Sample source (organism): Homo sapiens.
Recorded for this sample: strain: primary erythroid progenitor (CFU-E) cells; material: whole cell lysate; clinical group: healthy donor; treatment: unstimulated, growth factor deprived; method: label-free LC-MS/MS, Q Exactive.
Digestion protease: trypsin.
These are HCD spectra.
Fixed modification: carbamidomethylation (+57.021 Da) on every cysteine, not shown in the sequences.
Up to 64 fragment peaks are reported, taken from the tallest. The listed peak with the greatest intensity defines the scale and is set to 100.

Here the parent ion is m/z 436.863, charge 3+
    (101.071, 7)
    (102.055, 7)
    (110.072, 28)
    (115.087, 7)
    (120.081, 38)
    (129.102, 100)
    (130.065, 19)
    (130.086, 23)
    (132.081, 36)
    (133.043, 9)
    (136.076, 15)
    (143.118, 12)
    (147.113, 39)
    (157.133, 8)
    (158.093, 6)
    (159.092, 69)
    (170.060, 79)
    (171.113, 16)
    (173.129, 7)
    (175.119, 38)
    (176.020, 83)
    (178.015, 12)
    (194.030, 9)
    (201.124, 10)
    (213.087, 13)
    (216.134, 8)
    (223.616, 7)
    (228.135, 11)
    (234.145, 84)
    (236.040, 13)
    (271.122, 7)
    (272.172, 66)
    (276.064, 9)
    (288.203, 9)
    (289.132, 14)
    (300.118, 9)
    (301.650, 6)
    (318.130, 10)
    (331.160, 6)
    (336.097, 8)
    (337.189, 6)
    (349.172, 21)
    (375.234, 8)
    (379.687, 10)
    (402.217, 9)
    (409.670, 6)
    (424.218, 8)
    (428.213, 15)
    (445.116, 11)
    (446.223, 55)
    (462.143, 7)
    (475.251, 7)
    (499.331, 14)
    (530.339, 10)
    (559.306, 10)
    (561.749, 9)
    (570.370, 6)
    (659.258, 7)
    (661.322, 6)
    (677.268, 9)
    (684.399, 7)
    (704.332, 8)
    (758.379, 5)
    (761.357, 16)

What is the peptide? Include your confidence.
{"WCDCKLPN(+0.98)SK": "99%"}

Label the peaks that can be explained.
y1-H2O+ 129.10, y1-NH3+ 130.09, imm C(cam) 133.04, y1+ 147.11, imm W 159.09, y2-H2O+ 216.13, y4++ 223.62, y2+ 234.15, internal-PN(+0.98)S 300.12, y3-H2O+ 331.16, y3+ 349.17, internal-CKL 402.22, y7++ 424.22, y4-H2O+ 428.21, y4+ 446.22, b3+ 462.14, y5+ 559.31, y9++ 561.75